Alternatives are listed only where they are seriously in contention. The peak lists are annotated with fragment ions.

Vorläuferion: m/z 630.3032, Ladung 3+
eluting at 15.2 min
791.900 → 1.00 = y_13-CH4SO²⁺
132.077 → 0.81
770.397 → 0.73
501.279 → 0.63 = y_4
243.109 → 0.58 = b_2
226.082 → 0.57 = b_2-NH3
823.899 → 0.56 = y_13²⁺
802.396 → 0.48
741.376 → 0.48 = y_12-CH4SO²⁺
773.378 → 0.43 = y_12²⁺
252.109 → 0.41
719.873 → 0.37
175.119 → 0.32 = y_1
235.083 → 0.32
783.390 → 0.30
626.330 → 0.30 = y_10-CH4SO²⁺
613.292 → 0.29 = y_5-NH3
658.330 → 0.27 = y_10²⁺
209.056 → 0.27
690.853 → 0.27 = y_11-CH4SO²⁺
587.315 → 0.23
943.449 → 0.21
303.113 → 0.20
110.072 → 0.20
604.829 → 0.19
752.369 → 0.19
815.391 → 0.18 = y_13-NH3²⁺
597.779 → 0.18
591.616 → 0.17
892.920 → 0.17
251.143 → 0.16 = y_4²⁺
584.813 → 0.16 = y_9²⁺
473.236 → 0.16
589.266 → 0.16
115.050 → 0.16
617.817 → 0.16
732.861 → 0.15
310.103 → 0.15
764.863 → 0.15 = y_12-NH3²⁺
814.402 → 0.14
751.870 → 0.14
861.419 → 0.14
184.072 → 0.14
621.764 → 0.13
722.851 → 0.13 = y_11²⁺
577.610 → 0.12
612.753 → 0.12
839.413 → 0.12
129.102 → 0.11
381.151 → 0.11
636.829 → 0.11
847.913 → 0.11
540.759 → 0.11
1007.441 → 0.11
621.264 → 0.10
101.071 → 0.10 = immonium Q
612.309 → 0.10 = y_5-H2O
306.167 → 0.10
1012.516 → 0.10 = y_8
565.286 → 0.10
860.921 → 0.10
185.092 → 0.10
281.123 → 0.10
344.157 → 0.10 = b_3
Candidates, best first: {"NQTTEM[Oxidation]RPERQ[Deamidated]PQTR": 0.95}
Mods: oxidation on M6 and deamidation on Q11 | Molecular formula: C74H125N27O29S | Monoisotopic mass: 1887.8857 Da | Precursor error: +1.1 ppm | Share of listed intensity explained: 44% | Backbone bonds with an ion: 8 of 14 | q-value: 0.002 | Protein match: Cornulin (CRNN, Q9UBG3) | Protein positions: 201-215 | Neutral mass: 1887.888 Da | Stretches of unproven order: N1-Q2, P8-Q11, P12-T14

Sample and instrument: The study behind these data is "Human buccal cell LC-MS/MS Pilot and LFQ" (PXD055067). The sample was sourced from Homo sapiens. The peptides result from digestion with trypsin. Setup: Q Exactive HF-X, HCD.